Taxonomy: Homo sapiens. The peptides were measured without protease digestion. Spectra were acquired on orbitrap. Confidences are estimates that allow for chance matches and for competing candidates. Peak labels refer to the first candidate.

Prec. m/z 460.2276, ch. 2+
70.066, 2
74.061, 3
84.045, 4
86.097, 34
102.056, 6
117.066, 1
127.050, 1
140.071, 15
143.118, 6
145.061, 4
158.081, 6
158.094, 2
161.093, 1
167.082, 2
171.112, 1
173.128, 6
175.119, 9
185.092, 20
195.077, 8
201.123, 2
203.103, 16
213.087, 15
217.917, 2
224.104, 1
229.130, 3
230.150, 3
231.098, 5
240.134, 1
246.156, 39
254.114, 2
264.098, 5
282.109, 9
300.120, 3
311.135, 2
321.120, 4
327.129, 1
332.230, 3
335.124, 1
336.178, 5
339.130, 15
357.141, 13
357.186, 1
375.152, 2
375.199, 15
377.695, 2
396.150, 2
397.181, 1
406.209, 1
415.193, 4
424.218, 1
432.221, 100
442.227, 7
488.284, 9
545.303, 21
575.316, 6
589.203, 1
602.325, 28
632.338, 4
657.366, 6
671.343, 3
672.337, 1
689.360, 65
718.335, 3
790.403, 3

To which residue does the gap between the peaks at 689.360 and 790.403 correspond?
With a residue mass of 101.048, threonine (T) matches the gap of 101.043.

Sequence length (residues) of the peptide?
The peptide has 9 residues.

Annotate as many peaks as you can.
immonium T (74.061), immonium E-H2O (84.045), immonium L/I (86.097), a1 (102.056), SG-CO internal (117.066), SG-H2O internal (127.050), GI-CO internal (143.118), SG internal (145.061), y1-NH3 (158.094), GI internal (171.112), y1 (175.119), a2 (203.103), b2-H2O (213.087), y2-NH3 (229.130), b2 (231.098), y2 (246.156), b3-H2O (300.120), y7-H2O(2+) (336.178), b4-H2O (357.141), y3-H2O (357.186), b4 (375.152), y3 (375.199), y4-NH3 (415.193), y4 (432.221), y5 (545.303), y6 (602.325), y7-H2O (671.343), y7-NH3 (672.337), y7 (689.360), y8 (790.403)

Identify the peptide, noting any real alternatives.
ETSGIGEAR
Conf.: firm
Next best: none in contention

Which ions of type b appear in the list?
b2 and b4.